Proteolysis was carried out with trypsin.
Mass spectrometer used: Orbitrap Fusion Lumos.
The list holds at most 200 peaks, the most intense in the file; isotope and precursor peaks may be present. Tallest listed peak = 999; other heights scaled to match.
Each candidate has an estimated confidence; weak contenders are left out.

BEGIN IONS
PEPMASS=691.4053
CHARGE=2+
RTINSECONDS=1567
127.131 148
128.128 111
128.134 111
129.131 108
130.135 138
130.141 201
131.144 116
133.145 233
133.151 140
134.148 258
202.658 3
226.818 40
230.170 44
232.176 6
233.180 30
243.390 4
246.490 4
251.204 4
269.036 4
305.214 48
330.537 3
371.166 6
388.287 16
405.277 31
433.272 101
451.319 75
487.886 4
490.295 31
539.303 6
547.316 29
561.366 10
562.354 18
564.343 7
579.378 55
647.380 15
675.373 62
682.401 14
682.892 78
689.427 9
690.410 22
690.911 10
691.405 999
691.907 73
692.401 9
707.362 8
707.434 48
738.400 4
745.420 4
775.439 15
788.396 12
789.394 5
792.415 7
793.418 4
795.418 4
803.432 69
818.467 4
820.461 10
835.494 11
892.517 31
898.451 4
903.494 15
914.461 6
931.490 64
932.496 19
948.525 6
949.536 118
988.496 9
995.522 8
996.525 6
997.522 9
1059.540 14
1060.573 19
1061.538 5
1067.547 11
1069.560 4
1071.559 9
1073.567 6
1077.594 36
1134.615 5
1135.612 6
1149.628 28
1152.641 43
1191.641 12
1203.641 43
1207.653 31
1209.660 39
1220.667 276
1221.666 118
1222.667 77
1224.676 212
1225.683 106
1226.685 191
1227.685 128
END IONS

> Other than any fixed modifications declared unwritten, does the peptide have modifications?
Yes. Modification(s): a TMTpro tag on the N-terminus and a TMTpro tag on K7.

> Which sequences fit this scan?
1) [+304.2071]-QGGQQQK[+304.2071] (99%)

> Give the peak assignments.
451.32,y1
579.38,y2
707.43,y3
835.49,y4
892.52,y5
949.54,y6
433.27,b1
490.30,b2
547.32,b3
675.37,b4
803.43,b5
931.49,b6
561.37,y2-18
562.35,y2-17
689.43,y3-18
818.47,y4-17
914.46,b6-17
405.28,a1
647.38,a4
775.44,a5
903.49,a6
682.40,parent-18^2
682.89,parent-17^2
691.41,parent^2
371.17,int GGQQ
305.21,tag ion
127.13,reporter
128.13,reporter
128.13,reporter
129.13,reporter
130.14,reporter
130.14,reporter
131.14,reporter
133.15,reporter
133.15,reporter
134.15,reporter
691.91,parent^2 isotope
932.50,b6 isotope

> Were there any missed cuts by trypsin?
None.